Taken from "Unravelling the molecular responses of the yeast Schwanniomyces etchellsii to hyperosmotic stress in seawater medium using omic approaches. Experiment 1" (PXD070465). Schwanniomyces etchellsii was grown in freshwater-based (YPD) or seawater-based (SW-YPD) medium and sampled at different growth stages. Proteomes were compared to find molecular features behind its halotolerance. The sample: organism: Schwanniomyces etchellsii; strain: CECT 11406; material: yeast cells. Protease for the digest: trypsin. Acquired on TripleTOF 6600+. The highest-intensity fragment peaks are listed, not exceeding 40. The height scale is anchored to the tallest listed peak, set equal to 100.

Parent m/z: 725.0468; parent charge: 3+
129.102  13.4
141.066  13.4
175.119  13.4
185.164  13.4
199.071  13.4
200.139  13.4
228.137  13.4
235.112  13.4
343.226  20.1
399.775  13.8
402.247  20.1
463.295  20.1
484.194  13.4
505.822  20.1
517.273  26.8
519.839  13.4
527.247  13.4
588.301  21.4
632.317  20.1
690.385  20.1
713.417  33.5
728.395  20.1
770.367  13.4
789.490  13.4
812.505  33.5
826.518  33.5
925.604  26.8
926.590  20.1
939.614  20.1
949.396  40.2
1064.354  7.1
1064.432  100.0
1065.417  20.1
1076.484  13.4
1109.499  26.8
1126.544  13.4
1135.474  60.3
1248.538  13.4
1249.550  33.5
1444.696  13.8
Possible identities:
1. RKDTVLIVLADDDMADGVAR - high, 99%
Modifications: none; Formula: C91H157N27O32S; Precursor error: -1.1 ppm; Intensity explained: 46%; Cleavages seen: 10 of 19; Order not fixed by the main ion series: R1-L6, D12-M14, G17-A19
Identified fragments:
- 175.119: y1+
- 228.137: int. GVA
- 402.247: y4+
- 463.295: b8++
- 517.273: y5+
- 519.839: b9++
- 588.301: y6+
- 713.417: b6+
- 826.518: b7+
- 949.396: y9+
- 1064.432: y10+
- 1135.474: y11+
- 1248.538: y12+